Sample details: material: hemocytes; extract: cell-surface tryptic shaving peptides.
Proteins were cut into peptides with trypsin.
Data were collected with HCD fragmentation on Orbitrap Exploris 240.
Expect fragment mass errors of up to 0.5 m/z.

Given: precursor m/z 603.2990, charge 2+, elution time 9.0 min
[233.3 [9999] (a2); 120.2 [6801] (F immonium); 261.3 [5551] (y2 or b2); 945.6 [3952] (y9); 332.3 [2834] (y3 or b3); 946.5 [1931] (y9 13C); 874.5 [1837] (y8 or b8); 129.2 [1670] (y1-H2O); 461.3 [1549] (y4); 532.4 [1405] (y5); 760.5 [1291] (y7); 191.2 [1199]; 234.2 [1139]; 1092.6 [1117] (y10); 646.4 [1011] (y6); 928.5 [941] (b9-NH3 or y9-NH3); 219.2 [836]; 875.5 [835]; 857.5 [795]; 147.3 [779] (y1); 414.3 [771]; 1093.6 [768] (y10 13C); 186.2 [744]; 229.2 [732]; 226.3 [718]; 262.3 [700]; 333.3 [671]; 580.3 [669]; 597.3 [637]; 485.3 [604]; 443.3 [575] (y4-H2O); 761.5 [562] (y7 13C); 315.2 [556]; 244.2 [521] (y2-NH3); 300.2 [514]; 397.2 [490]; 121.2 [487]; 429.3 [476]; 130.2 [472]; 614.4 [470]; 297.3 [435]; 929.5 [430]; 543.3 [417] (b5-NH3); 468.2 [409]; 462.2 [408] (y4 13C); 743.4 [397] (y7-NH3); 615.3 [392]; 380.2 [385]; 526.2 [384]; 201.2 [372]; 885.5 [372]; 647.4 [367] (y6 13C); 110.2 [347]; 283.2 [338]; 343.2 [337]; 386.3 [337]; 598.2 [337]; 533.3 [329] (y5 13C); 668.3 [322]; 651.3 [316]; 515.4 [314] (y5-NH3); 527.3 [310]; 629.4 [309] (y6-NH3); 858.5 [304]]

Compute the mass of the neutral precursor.
1204.583 Da, which is the difference m/z − 1.00728 multiplied by 2.

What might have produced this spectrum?
  IFANNNAEANK 99%